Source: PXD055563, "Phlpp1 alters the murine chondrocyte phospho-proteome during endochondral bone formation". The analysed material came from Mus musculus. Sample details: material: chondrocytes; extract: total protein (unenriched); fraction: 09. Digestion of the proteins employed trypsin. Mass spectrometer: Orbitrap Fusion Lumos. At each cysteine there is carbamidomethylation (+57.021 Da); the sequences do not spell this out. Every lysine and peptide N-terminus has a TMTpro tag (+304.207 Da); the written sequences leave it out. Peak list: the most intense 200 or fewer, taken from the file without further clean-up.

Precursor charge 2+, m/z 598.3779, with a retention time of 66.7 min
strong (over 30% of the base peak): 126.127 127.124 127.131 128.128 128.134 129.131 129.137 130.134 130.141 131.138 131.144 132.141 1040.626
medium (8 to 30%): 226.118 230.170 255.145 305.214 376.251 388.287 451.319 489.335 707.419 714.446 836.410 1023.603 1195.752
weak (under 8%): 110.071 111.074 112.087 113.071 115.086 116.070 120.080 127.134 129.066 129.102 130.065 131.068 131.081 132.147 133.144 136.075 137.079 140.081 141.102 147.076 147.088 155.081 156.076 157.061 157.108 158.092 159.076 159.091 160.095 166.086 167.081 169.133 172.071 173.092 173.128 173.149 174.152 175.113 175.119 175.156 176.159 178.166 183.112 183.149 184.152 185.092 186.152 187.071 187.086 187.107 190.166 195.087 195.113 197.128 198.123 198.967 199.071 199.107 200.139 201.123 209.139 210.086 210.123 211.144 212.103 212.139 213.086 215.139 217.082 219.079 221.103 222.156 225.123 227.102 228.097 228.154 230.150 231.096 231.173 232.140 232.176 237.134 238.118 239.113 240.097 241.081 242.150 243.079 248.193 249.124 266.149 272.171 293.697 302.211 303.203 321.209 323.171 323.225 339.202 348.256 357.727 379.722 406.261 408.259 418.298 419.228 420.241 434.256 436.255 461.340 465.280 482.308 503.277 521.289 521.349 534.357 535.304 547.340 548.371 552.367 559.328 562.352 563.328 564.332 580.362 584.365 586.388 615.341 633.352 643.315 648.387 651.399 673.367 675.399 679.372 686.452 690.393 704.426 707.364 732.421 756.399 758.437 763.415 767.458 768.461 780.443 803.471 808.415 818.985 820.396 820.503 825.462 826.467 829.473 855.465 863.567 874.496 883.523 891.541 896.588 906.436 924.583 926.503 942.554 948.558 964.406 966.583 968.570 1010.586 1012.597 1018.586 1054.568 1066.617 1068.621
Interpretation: ALPQPLPR
ID confidence: 99%
Other candidates: nothing close
Modified residues: only the fixed ones | Formula: C49[13C]7H95N13[15N]2O13 | Monoisotopic mass: 1194.7409 Da | Intensity explained: 63% | Cleavages seen: 6 of 7 | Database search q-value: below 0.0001 | From protein: 2-aminoethanethiol dioxygenase (Ado, Q6PDY2) | Measured neutral mass: 1194.741 Da | Residues the ladder does not order: P5-L6
Matched peaks:
- 112.09: immonium R-NH3
- 126.13: reporter
- 127.12: reporter
- 127.13: reporter
- 127.13: reporter
- 128.13: reporter
- 128.13: reporter
- 129.13: reporter
- 129.14: reporter
- 130.13: reporter
- 130.14: reporter
- 131.14: reporter
- 131.14: reporter
- 132.14: reporter
- 132.15: reporter
- 133.14: reporter
- 157.11: y1-H2O+
- 158.09: y1-NH3+
- 175.12: y1+
- 255.15: y2-NH3+
- 272.17: y2+
- 305.21: intact tag
- 323.17: int PQP
- 339.20: int LPQ
- 348.26: a1+
- 376.25: b1+
- 436.26: int LPQP
- 461.34: a2+
- 465.28: y4-NH3+
- 482.31: y4+
- 489.34: b2+
- 586.39: b3+
- 686.45: a4+
- 690.39: y6-NH3+
- 707.42: y6+
- 714.45: b4+
- 803.47: y7-NH3+
- 820.50: y7+
- 896.59: a6+
- 924.58: b6+
- 1195.75: precursor+
Probable second peptide in the scan: ESWEMSSAEK (3+, m/z 597.97): y1+ 451.32, b2+ 521.29, y2+ 580.36, y3+ 651.40, b3+ 707.36, y5+ 825.46, b4+ 836.41